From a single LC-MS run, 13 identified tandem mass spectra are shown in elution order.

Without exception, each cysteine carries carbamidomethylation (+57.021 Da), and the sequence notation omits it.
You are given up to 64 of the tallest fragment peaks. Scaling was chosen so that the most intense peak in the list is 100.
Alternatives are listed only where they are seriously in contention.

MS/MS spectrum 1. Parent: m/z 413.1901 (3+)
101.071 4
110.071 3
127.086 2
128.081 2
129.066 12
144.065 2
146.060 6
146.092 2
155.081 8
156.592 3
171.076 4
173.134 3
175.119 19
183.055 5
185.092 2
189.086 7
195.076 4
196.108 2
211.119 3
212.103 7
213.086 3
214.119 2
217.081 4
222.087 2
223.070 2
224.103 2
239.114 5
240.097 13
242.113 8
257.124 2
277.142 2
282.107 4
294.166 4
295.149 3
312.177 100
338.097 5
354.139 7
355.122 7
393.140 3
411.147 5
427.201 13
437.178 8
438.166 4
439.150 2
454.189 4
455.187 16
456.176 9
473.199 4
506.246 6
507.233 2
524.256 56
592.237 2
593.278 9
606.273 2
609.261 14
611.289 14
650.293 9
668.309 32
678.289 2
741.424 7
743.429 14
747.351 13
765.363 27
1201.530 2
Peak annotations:
175.119: y1 +R
312.177: y2 +H
156.592: y2++
427.201: y3 +D
524.256: y4 +P
611.289: y5 +S
668.309: y6 +G
765.363: y7 +P
257.124: b2 +QQ
473.199: b4 +DT
294.166: y2-H2O
295.149: y2-NH3
506.246: y4-H2O
507.233: y4-NH3
593.278: y5-H2O
650.293: y6-H2O
747.351: y7-H2O
239.114: b2-H2O
240.097: b2-NH3
354.139: b3-H2O
355.122: b3-NH3
455.187: b4-H2O
456.176: b4-NH3
609.261: b6-H2O
101.071: a1
127.086: internal PG-CO
155.081: internal PG
185.092: internal SP
189.086: internal DT-CO
213.086: internal PD
217.081: internal DT
224.103: internal PGS-H2O
242.113: internal PGS
437.178: internal SPDH
454.189: internal PGSPD
110.071: immonium H
Proposed sequence: QQDTPGSPDHR [99%]
PTMs: none; Cleavages seen: 8 of 10; Measured neutral mass: 1236.548 Da; Residues the ladder does not order: D3-T4

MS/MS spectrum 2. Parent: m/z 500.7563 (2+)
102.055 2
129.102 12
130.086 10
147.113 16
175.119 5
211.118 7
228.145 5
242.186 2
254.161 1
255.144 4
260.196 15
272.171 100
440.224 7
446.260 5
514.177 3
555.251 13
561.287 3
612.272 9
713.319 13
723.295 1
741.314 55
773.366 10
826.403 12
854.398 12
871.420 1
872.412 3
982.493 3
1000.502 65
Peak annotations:
147.113: y1 +K
260.196: y2 +L
446.260: y4 +GE
561.287: y5 +D
773.366: y7 +PD
228.145: b2 +AR
440.224: b4 +PD
555.251: b5 +D
612.272: b6 +G
741.314: b7 +E
854.398: b8 +L
129.102: y1-H2O
130.086: y1-NH3
242.186: y2-H2O
211.118: b2-NH3
713.319: a7
826.403: a8
1000.502: precursor
254.161: internal RP
514.177: internal PDDGE
102.055: immonium E
Proposed sequence: ARPDDGELK [99%]
PTMs: none; Cleavages seen: 6 of 8; Measured neutral mass: 999.498 Da; Residues the ladder does not order: A1-R2, P3-D4

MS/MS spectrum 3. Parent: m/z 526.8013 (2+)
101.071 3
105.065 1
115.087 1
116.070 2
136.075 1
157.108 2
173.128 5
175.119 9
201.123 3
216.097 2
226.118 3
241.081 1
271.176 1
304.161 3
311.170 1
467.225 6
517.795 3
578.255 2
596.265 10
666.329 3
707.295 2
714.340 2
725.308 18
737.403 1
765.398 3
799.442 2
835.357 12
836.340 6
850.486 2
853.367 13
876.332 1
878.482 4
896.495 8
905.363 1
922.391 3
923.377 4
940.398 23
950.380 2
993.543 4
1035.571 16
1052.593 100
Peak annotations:
175.119: y1 +R
799.442: y8
896.495: y9 +P
666.329: b7
765.398: b8 +V
878.482: b9 +L
157.108: y1-H2O
271.176: y2-NH3
737.403: a8
850.486: a9
517.795: precursor-H2O++
1052.593: precursor
Proposed sequence: RPGGPSNVLR [90%]
PTMs: none; Cleavages seen: 5 of 9; Measured neutral mass: 1051.588 Da; Residues the ladder does not order: G3-N7

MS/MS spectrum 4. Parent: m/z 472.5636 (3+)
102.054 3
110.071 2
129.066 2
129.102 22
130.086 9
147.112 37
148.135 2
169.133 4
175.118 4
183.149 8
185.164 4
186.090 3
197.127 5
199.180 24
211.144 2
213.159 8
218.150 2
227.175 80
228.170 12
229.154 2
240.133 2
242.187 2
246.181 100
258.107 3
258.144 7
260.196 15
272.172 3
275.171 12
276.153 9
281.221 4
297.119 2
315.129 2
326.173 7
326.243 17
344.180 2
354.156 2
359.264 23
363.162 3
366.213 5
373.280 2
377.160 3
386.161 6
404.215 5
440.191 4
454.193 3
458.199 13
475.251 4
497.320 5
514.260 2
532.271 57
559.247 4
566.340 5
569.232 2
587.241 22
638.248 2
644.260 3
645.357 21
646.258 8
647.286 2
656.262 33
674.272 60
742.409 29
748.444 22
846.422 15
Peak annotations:
147.112: y1 +K
218.150: y2 +A
275.171: y3 +G
404.215: y4 +E
475.251: y5 +A
532.271: y6 +G
645.357: y7 +L
742.409: y8 +P
458.199: b4
587.241: b5 +E
674.272: b6 +S
129.102: y1-H2O
130.086: y1-NH3
258.144: y3-NH3
514.260: y6-H2O
440.191: b4-H2O
569.232: b5-H2O
656.262: b6-H2O
377.160: b7-H2O++
102.054: a1
559.247: a5
129.066: internal GA
183.149: internal PL-CO
211.144: internal PL
258.107: internal GAE
315.129: internal GAEG
Proposed sequence: ERGDESPLGAEGAK [99%]
PTMs: none; Cleavages seen: 10 of 13; Measured neutral mass: 1414.669 Da; Residues the ladder does not order: E1-D4

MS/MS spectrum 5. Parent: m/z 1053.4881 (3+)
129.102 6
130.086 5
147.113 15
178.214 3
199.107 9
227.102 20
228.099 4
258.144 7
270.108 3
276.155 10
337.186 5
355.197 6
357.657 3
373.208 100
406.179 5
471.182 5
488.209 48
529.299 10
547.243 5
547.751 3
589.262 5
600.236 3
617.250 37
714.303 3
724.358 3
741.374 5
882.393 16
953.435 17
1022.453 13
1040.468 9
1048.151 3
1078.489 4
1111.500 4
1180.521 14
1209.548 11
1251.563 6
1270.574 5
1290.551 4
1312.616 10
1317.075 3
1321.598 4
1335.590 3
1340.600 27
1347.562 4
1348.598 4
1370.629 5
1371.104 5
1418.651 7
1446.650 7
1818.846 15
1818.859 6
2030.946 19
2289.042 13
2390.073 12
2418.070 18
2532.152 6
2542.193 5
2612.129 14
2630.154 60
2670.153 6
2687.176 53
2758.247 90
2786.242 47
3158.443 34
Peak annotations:
147.113: y1 +K
276.155: y2 +E
373.208: y3 +P
529.299: y5 +GV
741.374: y7 +PD
1818.846: y16
2542.193: y25
488.209: b4
617.250: b5 +E
714.303: b6 +P
357.657: b6++
406.179: b7++ +P
882.393: b8 +A
953.435: b9 +A
1040.468: b10 +S
1111.500: b11 +A
1340.600: b14 +SAA
2030.946: b20
2289.042: b22 +EE
2418.070: b23 +E
1209.548: b23++
2630.154: b25 +PD
2687.176: b26 +G
2786.242: b27 +V
129.102: y1-H2O
130.086: y1-NH3
258.144: y2-H2O
355.197: y3-H2O
724.358: y7-NH3
471.182: b4-NH3
1022.453: b10-H2O
547.243: b11-H2O++
1180.521: b12-H2O
1251.563: b13-H2O
2612.129: b25-H2O
2670.153: b26-NH3
1335.590: b26-NH3++
1312.616: a14
2390.073: a23
2758.247: a27
3158.443: precursor
199.107: internal EP-CO
227.102: internal EP
270.108: internal PDG
337.186: internal PPAA
Proposed sequence: RSEDEPPAASASAAPPPQRDEEEPDGVPEK [99%]
PTMs: none; Cleavages seen: 17 of 29; Measured neutral mass: 3157.442 Da; Residues the ladder does not order: R1-D4, S12-A14, P15-D20, P24-D25

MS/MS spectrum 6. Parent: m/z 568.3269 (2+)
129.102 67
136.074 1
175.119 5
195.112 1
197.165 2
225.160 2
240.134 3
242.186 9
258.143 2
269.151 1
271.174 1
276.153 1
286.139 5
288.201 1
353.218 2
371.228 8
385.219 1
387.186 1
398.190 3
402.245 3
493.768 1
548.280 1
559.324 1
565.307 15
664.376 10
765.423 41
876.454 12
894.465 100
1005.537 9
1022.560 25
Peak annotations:
175.119: y1 +R
288.201: y2 +L
402.245: y3 +N
565.307: y4 +Y
664.376: y5 +V
765.423: y6 +T
894.465: y7 +E
1022.560: y8 +K
242.186: b2 +LK
371.228: b3 +E
271.174: y2-NH3
385.219: y3-NH3
548.280: y4-NH3
876.454: y7-H2O
1005.537: y8-NH3
225.160: b2-NH3
353.218: b3-H2O
559.324: precursor-H2O++
240.134: internal KE-H2O
258.143: internal KE
136.074: immonium Y
Proposed sequence: LKETVYNLR [99%]
PTMs: none; Cleavages seen: 8 of 8; Measured neutral mass: 1134.639 Da; Residues the ladder does not order: none

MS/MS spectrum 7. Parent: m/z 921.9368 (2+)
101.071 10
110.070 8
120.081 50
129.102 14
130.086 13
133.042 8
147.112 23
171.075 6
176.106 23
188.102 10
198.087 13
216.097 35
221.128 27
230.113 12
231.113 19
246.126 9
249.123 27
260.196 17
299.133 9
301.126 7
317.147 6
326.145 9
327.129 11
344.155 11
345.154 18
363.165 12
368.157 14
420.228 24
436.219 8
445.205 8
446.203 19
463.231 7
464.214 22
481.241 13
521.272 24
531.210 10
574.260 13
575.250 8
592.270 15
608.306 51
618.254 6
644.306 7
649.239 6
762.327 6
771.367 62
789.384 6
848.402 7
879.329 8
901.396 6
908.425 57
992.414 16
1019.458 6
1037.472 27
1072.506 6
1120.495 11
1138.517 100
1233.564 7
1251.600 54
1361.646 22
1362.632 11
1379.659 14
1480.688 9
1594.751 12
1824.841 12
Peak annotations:
147.112: y1 +K
260.196: y2 +I
420.228: y3 +C
521.272: y4 +T
608.306: y5 +S
771.367: y6 +Y
908.425: y7 +H
1037.472: y8 +E
1138.517: y9 +T
1251.600: y10 +I
1379.659: y11 +Q
1594.751: y13 +NT
848.402: y14++ +T
249.123: b2 +FT
363.165: b3 +N
464.214: b4 +T
592.270: b5 +Q
1072.506: b9
129.102: y1-H2O
130.086: y1-NH3
1019.458: y8-H2O
1120.495: y9-H2O
1361.646: y11-H2O
1362.632: y11-NH3
231.113: b2-H2O
345.154: b3-H2O
446.203: b4-H2O
574.260: b5-H2O
575.250: b5-NH3
789.384: b7-NH3
221.128: a2
436.219: a4
188.102: internal TN-CO
198.087: internal TN-H2O
216.097: internal TN
230.113: internal TQ
299.133: internal TNT-H2O
317.147: internal TNT
326.145: internal NTQ-H2O
344.155: internal NTQ
368.157: internal TEH
445.205: internal TNTQ
481.241: internal ITEH
101.071: immonium Q
110.070: immonium H
120.081: immonium F
133.042: immonium C(cam)
Proposed sequence: FTNTQITEHYSTCIK [99%]
PTMs: only the fixed ones; Cleavages seen: 14 of 14; Measured neutral mass: 1841.859 Da; Residues the ladder does not order: none

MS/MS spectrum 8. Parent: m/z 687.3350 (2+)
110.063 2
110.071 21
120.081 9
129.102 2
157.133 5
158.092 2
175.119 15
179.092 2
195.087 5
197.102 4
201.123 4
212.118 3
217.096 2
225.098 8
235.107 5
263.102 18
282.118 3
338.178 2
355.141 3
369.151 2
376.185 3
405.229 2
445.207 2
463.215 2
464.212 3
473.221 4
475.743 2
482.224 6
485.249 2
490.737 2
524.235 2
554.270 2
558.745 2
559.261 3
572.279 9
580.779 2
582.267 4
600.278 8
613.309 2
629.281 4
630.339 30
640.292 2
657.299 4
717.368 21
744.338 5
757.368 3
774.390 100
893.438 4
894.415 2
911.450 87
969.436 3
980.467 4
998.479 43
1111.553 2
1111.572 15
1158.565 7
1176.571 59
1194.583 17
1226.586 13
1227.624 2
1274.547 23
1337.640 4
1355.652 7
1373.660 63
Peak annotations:
175.119: y1 +R
405.229: y3 +MV
630.339: y5 +PQ
717.368: y6 +S
774.390: y7 +G
911.450: y8 +H
998.479: y9 +S
1111.572: y10 +L
1226.586: y11 +D
263.102: b2 +FD
376.185: b3 +L
463.215: b4 +S
600.278: b5 +H
657.299: b6 +G
744.338: b7 +S
969.436: b9 +PQ
158.092: y1-NH3
613.309: y5-NH3
757.368: y7-NH3
893.438: y8-H2O
894.415: y8-NH3
980.467: y9-H2O
490.737: y9-H2O++
445.207: b4-H2O
582.267: b5-H2O
235.107: a2
572.279: a5
1373.660: precursor
195.087: internal HG
197.102: internal SH-CO
201.123: internal LS
225.098: internal SH
282.118: internal SHG
369.151: internal SHGS
110.071: immonium H
120.081: immonium F
Proposed sequence: FDLSHGSPQMVR [99%]
PTMs: none; Cleavages seen: 9 of 11; Measured neutral mass: 1372.655 Da; Residues the ladder does not order: P8-Q9, M10-V11

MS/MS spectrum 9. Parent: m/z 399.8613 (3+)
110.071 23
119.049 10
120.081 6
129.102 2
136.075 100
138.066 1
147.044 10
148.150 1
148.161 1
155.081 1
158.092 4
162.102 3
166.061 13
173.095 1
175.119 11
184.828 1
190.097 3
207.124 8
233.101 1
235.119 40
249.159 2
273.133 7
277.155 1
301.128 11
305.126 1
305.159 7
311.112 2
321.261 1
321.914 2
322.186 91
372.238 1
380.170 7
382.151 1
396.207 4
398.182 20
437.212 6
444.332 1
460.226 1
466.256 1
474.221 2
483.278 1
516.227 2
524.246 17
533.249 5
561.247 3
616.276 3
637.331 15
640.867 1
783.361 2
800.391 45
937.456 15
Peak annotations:
175.119: y1 +R
322.186: y2 +F
437.212: y3 +D
524.246: y4 +S
637.331: y5 +L
800.391: y6 +Y
937.456: y7 +H
398.182: b3 +YPH
561.247: b4 +Y
158.092: y1-NH3
305.159: y2-NH3
783.361: y6-NH3
460.226: y7-H2O++
380.170: b3-H2O
533.249: a4
207.124: internal PH-CO
235.119: internal PH
249.159: internal YL-CO
273.133: internal HY-CO
277.155: internal YL
301.128: internal HY
110.071: immonium H
120.081: immonium F
136.075: immonium Y
Proposed sequence: YPHYLSDFR [99%]
PTMs: none; Cleavages seen: 7 of 8; Measured neutral mass: 1196.562 Da; Residues the ladder does not order: Y1-P2

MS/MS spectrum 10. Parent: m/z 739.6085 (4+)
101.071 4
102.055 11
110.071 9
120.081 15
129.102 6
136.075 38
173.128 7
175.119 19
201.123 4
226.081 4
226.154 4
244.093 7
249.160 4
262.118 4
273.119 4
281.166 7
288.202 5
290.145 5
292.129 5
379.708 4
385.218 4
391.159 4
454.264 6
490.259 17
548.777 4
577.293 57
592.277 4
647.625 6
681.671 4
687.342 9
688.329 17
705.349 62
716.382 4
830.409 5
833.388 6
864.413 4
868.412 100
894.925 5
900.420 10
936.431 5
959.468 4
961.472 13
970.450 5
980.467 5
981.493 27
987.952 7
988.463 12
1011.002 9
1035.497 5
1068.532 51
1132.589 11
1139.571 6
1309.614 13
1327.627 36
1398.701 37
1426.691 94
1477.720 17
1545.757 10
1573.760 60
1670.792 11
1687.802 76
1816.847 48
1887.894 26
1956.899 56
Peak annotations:
175.119: y1 +R
290.145: y2 +D
490.259: y4 +SI
577.293: y5 +S
705.349: y6 +Q
868.412: y7 +Y
981.493: y8 +L
1068.532: y9 +S
1139.571: y10 +A
226.154: b2 +KP
454.264: b4 +LD
548.777: b9++
1327.627: b12 +SSG
1426.691: b13 +V
1573.760: b14 +F
1687.802: b15 +N
1816.847: b16 +E
1887.894: b17 +A
987.952: b18++ +S
273.119: y2-NH3
385.218: y3-H2O
687.342: y6-H2O
688.329: y6-NH3
1309.614: b12-H2O
1670.792: b15-NH3
900.420: b16-NH3++
1956.899: b18-H2O
1035.497: b19-H2O++
1398.701: a13
1545.757: a14
173.128: internal SL-CO
201.123: internal SL
244.093: internal QD
262.118: internal FN
292.129: internal YQ
391.159: internal FNE
101.071: immonium Q
102.055: immonium E
110.071: immonium H
120.081: immonium F
136.075: immonium Y
Proposed sequence: KPLDYVQDHSSGVFNEASLYQSSIDR [99%]
PTMs: none; Cleavages seen: 16 of 25; Measured neutral mass: 2954.405 Da; Residues the ladder does not order: K1-P2, L3-D4, Y5-H9, S10-G12, S23-I24

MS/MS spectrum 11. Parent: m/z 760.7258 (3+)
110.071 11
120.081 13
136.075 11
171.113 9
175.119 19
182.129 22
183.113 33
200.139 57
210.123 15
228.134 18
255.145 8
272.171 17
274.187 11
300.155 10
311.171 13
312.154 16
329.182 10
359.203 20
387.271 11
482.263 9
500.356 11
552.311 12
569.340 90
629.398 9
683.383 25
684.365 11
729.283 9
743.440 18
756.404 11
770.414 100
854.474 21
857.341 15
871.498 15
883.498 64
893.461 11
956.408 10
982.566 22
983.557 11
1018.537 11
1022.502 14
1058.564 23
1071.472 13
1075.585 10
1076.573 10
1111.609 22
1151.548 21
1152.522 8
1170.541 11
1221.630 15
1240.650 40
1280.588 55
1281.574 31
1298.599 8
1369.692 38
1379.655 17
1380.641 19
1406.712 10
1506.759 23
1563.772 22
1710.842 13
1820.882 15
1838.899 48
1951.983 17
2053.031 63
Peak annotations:
175.119: y1 +R
272.171: y2 +P
359.203: y3 +S
569.340: y5 +PL
683.383: y6 +N
770.414: y7 +S
883.498: y8 +I
982.566: y9 +V
1111.609: y10 +E
1240.650: y11 +E
1369.692: y12 +E
1506.759: y13 +H
1563.772: y14 +G
1710.842: y15 +F
1838.899: y17 +GA
1951.983: y18 +L
2053.031: y19 +T
228.134: b2 +QV
329.182: b3 +T
1298.599: b12
255.145: y2-NH3
1820.882: y17-H2O
210.123: b2-H2O
311.171: b3-H2O
312.154: b3-NH3
482.263: b5-NH3
552.311: b6-H2O
756.404: b8-H2O
893.461: b9-H2O
1022.502: b10-H2O
1151.548: b11-H2O
1152.522: b11-NH3
1280.588: b12-H2O
1281.574: b12-NH3
1379.655: b13-H2O
1380.641: b13-NH3
200.139: a2
171.113: internal LG
110.071: immonium H
120.081: immonium F
Proposed sequence: QVTLGAFGHEEEVISNPLSPR [99%]
PTMs: none; Cleavages seen: 17 of 20; Measured neutral mass: 2279.156 Da; Residues the ladder does not order: Q1-V2, G5-A6, P17-L18

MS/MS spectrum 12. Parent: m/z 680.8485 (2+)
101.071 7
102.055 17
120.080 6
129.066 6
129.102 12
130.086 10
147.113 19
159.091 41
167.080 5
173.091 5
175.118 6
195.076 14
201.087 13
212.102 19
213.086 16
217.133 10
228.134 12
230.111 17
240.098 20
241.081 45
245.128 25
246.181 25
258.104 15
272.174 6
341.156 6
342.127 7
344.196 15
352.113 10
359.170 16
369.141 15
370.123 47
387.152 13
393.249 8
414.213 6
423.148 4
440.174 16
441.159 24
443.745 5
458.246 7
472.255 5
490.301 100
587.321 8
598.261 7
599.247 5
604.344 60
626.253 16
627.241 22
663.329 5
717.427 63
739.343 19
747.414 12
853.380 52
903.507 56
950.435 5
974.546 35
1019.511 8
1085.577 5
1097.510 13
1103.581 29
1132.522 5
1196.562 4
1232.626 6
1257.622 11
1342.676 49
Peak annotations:
147.113: y1 +K
246.181: y2 +V
393.249: y3 +F
490.301: y4 +P
604.344: y5 +N
717.427: y6 +I
903.507: y7 +W
974.546: y8 +A
1103.581: y9 +E
1232.626: y10 +E
387.152: b3 +QEE
129.102: y1-H2O
130.086: y1-NH3
587.321: y5-NH3
443.745: y7-NH3++
1085.577: y9-H2O
240.098: b2-H2O
241.081: b2-NH3
369.141: b3-H2O
370.123: b3-NH3
440.174: b4-H2O
441.159: b4-NH3
626.253: b5-H2O
627.241: b5-NH3
739.343: b6-H2O
853.380: b7-H2O
950.435: b8-H2O
1097.510: b9-H2O
1196.562: b10-H2O
101.071: a1
230.111: a2
173.091: internal EA-CO
201.087: internal EA
212.102: internal NP
217.133: internal PF-CO
228.134: internal IN
245.128: internal PF
344.196: internal PFV
359.170: internal NPF
414.213: internal WIN
472.255: internal INPF
102.055: immonium E
120.080: immonium F
159.091: immonium W
Proposed sequence: QEEAWINPFVK [99%]
PTMs: none; Cleavages seen: 10 of 10; Measured neutral mass: 1359.682 Da; Residues the ladder does not order: none

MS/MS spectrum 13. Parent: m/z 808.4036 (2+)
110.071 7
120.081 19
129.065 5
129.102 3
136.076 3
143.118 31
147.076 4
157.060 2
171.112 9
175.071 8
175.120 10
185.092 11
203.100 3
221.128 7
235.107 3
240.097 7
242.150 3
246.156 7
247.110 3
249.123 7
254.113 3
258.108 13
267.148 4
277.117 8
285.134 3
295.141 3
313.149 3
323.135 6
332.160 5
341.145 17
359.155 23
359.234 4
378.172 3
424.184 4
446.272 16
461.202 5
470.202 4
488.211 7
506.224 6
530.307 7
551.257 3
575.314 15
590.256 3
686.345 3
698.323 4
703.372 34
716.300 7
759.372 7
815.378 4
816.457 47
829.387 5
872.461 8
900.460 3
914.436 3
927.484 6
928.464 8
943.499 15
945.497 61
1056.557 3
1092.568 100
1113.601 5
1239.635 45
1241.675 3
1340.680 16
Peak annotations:
175.120: y1 +R
246.156: y2 +A
446.272: y4 +SI
575.314: y5 +E
703.372: y6 +Q
816.457: y7 +L
945.497: y8 +E
1092.568: y9 +F
1239.635: y10 +F
1340.680: y11 +T
175.071: b2 +SS
686.345: y6-NH3
927.484: y8-H2O
928.464: y8-NH3
157.060: b2-H2O
258.108: b3-H2O
359.155: b4-H2O
506.224: b5-H2O
147.076: a2
221.128: internal TF-CO
242.150: internal LQ
249.123: internal TF
267.148: internal FF-CO
277.117: internal FE
295.141: internal FF
424.184: internal FFE
120.081: immonium F
Proposed sequence: SSTTFFELQESIAR [99%]
PTMs: none; Cleavages seen: 11 of 13; Measured neutral mass: 1614.793 Da; Residues the ladder does not order: S11-I12

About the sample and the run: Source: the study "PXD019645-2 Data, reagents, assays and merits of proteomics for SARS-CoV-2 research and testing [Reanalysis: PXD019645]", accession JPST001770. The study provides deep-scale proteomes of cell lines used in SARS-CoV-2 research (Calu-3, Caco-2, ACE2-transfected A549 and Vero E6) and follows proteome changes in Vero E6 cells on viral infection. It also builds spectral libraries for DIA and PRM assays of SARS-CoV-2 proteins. For digestion, trypsin was used. Instrument = Orbitrap Fusion Lumos.